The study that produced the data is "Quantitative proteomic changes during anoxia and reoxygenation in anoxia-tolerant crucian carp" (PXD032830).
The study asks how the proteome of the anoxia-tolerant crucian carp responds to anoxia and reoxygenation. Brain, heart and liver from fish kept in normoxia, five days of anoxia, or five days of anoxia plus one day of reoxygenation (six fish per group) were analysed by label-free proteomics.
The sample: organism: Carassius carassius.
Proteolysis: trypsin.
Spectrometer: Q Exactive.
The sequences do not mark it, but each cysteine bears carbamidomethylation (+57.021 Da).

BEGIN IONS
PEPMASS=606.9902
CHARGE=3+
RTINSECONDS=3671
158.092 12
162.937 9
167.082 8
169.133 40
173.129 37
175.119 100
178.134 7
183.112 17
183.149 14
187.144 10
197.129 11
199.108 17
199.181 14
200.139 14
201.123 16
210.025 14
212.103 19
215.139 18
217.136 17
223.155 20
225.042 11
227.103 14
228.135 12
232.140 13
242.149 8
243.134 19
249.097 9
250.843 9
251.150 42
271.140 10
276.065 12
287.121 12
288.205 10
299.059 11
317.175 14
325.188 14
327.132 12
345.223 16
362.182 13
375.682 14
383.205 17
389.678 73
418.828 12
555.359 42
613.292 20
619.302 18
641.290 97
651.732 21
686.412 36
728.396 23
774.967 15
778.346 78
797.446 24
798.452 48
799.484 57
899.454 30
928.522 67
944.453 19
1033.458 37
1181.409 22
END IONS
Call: RPEEEHLEIMGPIIR
Conf.: firm, 99%
Mods: none
Precursor mass error: +1.6 ppm
Assignments:
175.119  y1+
288.205  y2+
555.359  y5+
686.412  y6+
799.484  y7+
928.522  y8+
383.205  b3+
641.290  b5+
778.346  b6+
389.678  b6++
158.092  y1-NH3+
613.292  a5+
199.108  int PE-CO
215.139  int LE-CO
223.155  int HL-CO
227.103  int PE
243.134  int LE
251.150  int HL